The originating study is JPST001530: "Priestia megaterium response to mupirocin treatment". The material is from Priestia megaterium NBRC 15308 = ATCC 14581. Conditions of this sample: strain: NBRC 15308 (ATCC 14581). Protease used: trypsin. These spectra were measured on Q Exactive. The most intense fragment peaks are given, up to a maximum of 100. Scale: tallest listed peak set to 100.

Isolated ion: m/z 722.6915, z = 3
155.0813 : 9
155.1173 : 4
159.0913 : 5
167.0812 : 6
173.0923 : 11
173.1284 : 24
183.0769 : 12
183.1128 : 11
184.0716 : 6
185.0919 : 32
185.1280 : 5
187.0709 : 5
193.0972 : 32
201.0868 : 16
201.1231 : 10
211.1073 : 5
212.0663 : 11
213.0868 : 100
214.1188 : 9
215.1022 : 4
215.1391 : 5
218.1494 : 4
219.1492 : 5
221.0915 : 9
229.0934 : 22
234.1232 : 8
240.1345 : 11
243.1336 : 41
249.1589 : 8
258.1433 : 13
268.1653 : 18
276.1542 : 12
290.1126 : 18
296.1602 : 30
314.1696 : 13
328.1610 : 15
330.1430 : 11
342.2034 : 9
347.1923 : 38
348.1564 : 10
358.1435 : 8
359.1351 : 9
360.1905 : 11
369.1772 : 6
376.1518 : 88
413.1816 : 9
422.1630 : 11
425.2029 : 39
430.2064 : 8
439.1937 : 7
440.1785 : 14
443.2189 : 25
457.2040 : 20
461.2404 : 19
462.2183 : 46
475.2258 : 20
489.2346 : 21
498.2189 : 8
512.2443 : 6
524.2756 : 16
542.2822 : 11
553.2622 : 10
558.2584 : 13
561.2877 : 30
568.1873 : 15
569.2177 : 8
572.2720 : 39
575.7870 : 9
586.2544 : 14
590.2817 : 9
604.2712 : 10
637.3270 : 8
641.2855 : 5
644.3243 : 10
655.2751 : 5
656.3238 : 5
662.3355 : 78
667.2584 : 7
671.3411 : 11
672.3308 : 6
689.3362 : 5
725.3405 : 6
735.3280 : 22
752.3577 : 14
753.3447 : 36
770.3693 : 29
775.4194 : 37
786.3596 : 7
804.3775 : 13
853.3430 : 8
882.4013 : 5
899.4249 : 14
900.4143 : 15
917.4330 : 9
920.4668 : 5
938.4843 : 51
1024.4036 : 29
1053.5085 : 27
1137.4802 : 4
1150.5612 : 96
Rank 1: EALEVNNFVPDYLTVDAEK
Chance of being right: 99%
Mods: none
Formula: C97H148N22O34
Share of listed intensity explained: 68%
Bond coverage: 15 of 18
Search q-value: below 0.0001
Observed mass: 2165.053 Da
Interpreted peaks: [(276.1542, "y2"), (347.1923, "y3"), (462.2183, "y4"), (561.2877, "y5"), (662.3355, "y6"), (775.4194, "y7"), (938.4843, "y8"), (1053.5085, "y9"), (1150.5612, "y10"), (575.7870, "y10²⁺"), (201.0868, "b2"), (314.1696, "b3"), (542.2822, "b5"), (656.3238, "b6"), (770.3693, "b7"), (917.4330, "b8"), (258.1433, "y2-H2O"), (644.3243, "y6-H2O"), (920.4668, "y8-H2O"), (804.3775, "y14-NH3²⁺"), (183.0769, "b2-H2O"), (296.1602, "b3-H2O"), (425.2029, "b4-H2O"), (524.2756, "b5-H2O"), (752.3577, "b7-H2O"), (753.3447, "b7-NH3"), (899.4249, "b8-H2O"), (900.4143, "b8-NH3"), (173.0923, "a2"), (173.1284, "int(TV-CO)"), (183.1128, "int(TV-H2O)"), (185.0919, "int(PD-CO)"), (185.1280, "int(AL)"), (187.0709, "int(DA)"), (201.1231, "int(TV)"), (213.0868, "int(PD)"), (214.1188, "int(VN)"), (215.1022, "int(VD)"), (215.1391, "int(LT)"), (229.0934, "int(NN)"), (243.1336, "int(LE)"), (328.1610, "int(VNN)"), (342.2034, "int(LEV)"), (376.1518, "int(PDY)"), (457.2040, "int(EVNN)"), (475.2258, "int(VNNF)"), (489.2346, "int(PDYL)"), (590.2817, "int(PDYLT)")]